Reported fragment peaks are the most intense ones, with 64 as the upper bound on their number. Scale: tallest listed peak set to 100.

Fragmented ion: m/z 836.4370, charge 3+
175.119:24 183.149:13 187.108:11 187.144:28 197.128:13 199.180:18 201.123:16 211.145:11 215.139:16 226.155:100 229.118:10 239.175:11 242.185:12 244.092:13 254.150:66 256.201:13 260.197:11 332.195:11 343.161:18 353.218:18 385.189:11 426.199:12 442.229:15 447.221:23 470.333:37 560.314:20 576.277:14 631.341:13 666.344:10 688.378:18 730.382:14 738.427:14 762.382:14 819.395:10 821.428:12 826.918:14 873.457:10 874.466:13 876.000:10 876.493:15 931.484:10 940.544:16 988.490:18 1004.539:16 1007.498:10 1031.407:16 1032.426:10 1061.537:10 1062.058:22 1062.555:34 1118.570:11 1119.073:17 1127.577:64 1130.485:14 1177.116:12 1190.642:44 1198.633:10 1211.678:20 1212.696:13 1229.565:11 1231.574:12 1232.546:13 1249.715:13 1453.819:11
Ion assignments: y2 at 260.20, y3++ at 187.14, y4 at 470.33, y10 at 1211.68, y15++ at 876.00, y17++ at 1004.54, y18++ at 1062.06, y19++ at 1127.58, y20++ at 1177.12, b2 at 254.15, b3 at 385.19, y2-H2O at 242.19, y19-H2O++ at 1118.57, y19-NH3++ at 1119.07, a2 at 226.16, y15++ iso1 at 876.49, y18++ iso1 at 1062.56
Candidate: [+57.0215]-PVMDEQGQIQIHTENIFPIIK
P(correct): 0.35

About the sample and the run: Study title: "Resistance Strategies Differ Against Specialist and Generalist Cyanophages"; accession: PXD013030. Conditions of this sample: organism: Synechococcus; treatment: uninfected. Protease: trypsin. Fragmentation by HCD; spectra measured on Q Exactive.